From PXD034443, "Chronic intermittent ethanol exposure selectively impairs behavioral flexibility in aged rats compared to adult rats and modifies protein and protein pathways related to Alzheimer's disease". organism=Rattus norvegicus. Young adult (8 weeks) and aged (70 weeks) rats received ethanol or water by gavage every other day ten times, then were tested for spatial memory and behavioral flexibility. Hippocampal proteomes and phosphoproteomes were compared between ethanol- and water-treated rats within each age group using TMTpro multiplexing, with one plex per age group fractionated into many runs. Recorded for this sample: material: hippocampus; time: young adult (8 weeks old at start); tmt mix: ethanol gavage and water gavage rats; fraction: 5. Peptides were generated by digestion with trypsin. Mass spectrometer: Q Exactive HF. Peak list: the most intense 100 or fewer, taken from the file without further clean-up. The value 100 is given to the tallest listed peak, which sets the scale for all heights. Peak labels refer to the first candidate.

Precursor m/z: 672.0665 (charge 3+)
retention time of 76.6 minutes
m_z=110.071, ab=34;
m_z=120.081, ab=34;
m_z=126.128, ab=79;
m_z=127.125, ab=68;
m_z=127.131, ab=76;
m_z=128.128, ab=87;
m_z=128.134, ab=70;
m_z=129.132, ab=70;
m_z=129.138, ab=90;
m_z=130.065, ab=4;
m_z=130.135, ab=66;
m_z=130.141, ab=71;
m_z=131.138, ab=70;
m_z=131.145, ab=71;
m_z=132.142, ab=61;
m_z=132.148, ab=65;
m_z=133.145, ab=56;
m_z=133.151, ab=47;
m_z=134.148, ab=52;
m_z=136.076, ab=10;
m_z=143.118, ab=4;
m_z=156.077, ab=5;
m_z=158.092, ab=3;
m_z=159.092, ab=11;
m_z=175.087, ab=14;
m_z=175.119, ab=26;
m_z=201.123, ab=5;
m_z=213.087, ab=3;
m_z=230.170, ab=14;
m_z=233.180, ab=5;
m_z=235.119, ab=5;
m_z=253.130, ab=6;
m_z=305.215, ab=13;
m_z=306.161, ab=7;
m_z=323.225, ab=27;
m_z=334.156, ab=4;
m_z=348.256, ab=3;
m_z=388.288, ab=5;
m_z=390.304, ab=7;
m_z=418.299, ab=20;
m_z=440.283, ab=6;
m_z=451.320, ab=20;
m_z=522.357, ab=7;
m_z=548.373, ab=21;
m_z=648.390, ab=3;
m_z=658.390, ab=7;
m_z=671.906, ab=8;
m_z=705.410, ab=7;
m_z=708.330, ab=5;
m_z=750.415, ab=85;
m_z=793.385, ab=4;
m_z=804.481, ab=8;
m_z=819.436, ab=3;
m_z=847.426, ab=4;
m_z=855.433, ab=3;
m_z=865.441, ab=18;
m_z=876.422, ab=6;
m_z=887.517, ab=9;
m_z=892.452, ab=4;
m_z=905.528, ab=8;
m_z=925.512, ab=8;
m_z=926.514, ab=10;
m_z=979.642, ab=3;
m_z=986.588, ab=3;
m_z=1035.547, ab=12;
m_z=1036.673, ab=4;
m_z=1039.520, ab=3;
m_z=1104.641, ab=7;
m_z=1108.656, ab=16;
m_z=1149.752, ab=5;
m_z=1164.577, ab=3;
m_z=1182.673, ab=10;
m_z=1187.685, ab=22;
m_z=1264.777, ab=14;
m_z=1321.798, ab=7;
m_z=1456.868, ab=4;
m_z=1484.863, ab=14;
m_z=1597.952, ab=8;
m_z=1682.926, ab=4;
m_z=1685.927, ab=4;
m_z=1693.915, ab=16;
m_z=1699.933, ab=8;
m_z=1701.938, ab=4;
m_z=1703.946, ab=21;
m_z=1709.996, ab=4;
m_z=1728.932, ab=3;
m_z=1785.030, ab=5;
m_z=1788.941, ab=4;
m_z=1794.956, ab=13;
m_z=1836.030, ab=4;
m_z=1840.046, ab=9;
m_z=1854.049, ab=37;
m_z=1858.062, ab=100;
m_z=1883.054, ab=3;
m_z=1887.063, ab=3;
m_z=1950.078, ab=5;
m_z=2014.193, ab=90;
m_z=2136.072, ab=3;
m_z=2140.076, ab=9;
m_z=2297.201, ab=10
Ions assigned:
175.119  y(1)+
750.415  y(6)+
865.441  y(7)+
1035.547  y(9)+
418.299  b(1)+
979.642  b(3)+
1036.673  b(4)+
1149.752  b(5)+
1264.777  b(6)+
1321.798  b(7)+
1484.863  b(8)+
1597.952  b(9)+
158.092  y(1)-NH3+
847.426  y(7)-H2O+
390.304  a(1)+
1456.868  a(8)+
2014.193  precursor+
136.076  Y immonium
305.215  tag ion
126.128  tag reporter
127.125  tag reporter
127.131  tag reporter
128.128  tag reporter
128.134  tag reporter
129.132  tag reporter
129.138  tag reporter
130.135  tag reporter
130.141  tag reporter
131.138  tag reporter
131.145  tag reporter
132.142  tag reporter
132.148  tag reporter
133.145  tag reporter
133.151  tag reporter
134.148  tag reporter
Putative IDs:
1) (+304.21)-LK(+304.21)EGLN(+0.98)GYLIER [99%]
Monoisotopic mass: 2013.1756 Da | Precursor mass error: +1.0 ppm | Share of listed intensity explained: 68% | Bonds covered: 9 of 11 | Stretches of unproven order: K2-E3, I10-E11